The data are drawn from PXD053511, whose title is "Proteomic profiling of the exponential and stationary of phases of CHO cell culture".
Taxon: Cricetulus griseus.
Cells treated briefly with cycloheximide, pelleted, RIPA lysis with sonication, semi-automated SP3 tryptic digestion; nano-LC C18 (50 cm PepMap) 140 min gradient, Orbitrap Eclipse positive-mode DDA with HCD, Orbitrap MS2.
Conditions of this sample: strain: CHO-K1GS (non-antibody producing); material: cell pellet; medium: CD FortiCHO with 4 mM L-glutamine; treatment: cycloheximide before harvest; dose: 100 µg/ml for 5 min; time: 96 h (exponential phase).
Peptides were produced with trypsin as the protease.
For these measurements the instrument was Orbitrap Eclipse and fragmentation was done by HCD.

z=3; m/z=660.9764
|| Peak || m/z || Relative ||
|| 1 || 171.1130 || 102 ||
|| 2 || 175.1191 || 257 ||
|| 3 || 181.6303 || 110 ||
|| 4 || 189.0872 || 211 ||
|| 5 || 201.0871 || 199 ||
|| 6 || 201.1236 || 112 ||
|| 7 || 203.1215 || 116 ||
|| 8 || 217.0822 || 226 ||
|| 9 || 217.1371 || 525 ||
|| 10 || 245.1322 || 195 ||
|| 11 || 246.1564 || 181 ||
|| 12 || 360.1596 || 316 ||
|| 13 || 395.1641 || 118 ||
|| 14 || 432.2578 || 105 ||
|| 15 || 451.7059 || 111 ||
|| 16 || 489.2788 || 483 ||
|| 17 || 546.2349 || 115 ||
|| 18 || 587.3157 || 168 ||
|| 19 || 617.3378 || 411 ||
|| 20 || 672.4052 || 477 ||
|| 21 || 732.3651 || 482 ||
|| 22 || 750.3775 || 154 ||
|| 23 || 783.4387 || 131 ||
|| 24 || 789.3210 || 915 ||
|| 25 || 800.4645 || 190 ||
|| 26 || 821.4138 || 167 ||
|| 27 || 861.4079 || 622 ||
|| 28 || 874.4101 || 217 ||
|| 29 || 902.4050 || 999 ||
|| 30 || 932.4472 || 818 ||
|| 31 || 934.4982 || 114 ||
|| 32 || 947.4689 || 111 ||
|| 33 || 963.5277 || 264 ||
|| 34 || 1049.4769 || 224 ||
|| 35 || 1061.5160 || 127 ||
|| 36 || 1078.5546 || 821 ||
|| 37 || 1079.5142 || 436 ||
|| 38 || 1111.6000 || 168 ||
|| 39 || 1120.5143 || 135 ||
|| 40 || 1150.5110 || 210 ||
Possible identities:
1. REEMDQLFAEDQGGVTR, probability 0.99
Formula: C81H129N25O31S
Calculated mass: 1979.9007 Da
Precursor mass error: +3.4 ppm
Explained intensity: 57%
Bonds covered: 10 of 16
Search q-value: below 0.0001
Fragment annotation: 175.1191 [y1], 432.2578 [y4], 489.2788 [y5], 617.3378 [y6], 732.3651 [y7], 861.4079 [y8], 932.4472 [y9], 1079.5142 [y10], 546.2349 [b4], 789.3210 [b6], 395.1641 [b6^2+], 902.4050 [b7], 451.7059 [b7^2+], 1049.4769 [b8], 1120.5143 [b9], 874.4101 [a7], 201.0871 [int AE], 201.1236 [int VT]
Probably co-isolated: HLLEGQNASVLAYGPTGAGK (3+), giving 587.3157 [y7], 750.3775 [y8], 821.4138 [y9], 934.4982 [y10]